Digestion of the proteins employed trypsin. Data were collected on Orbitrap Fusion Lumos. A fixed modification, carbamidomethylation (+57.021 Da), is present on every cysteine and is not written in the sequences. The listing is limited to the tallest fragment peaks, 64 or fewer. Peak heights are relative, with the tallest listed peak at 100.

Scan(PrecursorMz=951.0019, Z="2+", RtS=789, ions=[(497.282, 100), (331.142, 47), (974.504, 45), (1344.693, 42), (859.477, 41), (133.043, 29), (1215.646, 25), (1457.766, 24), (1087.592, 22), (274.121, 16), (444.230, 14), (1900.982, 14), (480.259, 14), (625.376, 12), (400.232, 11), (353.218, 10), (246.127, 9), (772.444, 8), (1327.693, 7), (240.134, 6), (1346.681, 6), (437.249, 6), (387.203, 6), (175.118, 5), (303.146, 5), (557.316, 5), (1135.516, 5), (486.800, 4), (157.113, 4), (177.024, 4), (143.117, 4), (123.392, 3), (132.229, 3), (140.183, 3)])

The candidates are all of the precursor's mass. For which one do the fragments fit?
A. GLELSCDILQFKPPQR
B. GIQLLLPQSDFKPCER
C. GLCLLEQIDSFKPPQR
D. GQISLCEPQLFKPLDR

Choice C (GLCLLEQIDSFKPPQR).

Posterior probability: 0.99
Peak labels:
  133.04 immonium C(cam)
  143.12 a2
  175.12 y1
  246.13 LC-CO internal
  274.12 LC internal
  303.15 a3
  331.14 b3
  387.20 LCL internal
  400.23 y3
  444.23 b4
  480.26 y4-NH3
  497.28 y4
  557.32 b5
  625.38 y5
  772.44 y6
  859.48 y7
  974.50 y8
  1087.59 y9
  1215.65 y10
  1344.69 y11
  1457.77 y12
  1900.98 prec